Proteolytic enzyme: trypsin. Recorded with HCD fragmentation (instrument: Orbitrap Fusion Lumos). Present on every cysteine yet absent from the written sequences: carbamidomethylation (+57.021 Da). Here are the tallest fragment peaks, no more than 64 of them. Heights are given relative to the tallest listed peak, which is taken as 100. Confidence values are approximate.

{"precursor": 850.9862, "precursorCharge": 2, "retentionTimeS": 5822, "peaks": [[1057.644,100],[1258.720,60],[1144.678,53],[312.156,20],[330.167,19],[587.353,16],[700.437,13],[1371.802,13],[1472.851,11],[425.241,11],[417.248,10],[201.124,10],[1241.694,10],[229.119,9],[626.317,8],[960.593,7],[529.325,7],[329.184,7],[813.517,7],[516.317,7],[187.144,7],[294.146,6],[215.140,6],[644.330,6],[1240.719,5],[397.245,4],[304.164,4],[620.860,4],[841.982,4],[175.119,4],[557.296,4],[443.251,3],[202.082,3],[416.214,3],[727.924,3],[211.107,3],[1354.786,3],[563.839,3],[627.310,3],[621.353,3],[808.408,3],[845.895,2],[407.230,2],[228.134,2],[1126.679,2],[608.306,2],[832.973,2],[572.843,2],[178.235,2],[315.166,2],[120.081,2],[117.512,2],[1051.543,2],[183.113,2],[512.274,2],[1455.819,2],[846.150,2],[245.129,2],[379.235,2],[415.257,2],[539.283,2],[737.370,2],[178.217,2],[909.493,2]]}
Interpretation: EVTLNSPFLLAVLER
Estimated probability: 0.99
PTMs: none
Calculated mass: 1699.9509 Da
Matched intensity: 91%
Bonds covered: 13 of 14
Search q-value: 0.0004
Specificity: one end was not made by the enzyme
Stretches of unproven order: E1-V2
Ion assignments: 120.081 -> imm(F), 175.119 -> y1, 187.144 -> internal TL-CO, 201.124 -> a2, 202.082 -> internal NS, 211.107 -> b2-H2O, 215.140 -> internal TL, 228.134 -> internal LN, 229.119 -> b2, 245.129 -> internal PF, 304.164 -> y2, 312.156 -> b3-H2O, 315.166 -> internal LNS, 329.184 -> internal TLN, 330.167 -> b3, 415.257 -> a4, 416.214 -> internal TLNS, 417.248 -> y3, 425.241 -> b4-H2O, 443.251 -> b4, 516.317 -> y4, 529.325 -> y9^2+, 539.283 -> b5-H2O, 557.296 -> b5, 563.839 -> y10-H2O^2+, 572.843 -> y10^2+, 587.353 -> y5, 620.860 -> y11-H2O^2+, 621.353 -> y11-NH3^2+, 626.317 -> b6-H2O, 644.330 -> b6, 700.437 -> y6, 727.924 -> y13-H2O^2+, 813.517 -> y7, 841.982 -> precursor-H2O^2+, 960.593 -> y8, 1057.644 -> y9, 1144.678 -> y10, 1240.719 -> y11-H2O, 1241.694 -> y11-NH3, 1258.720 -> y11, 1354.786 -> y12-NH3, 1371.802 -> y12, 1455.819 -> y13-NH3, 1472.851 -> y13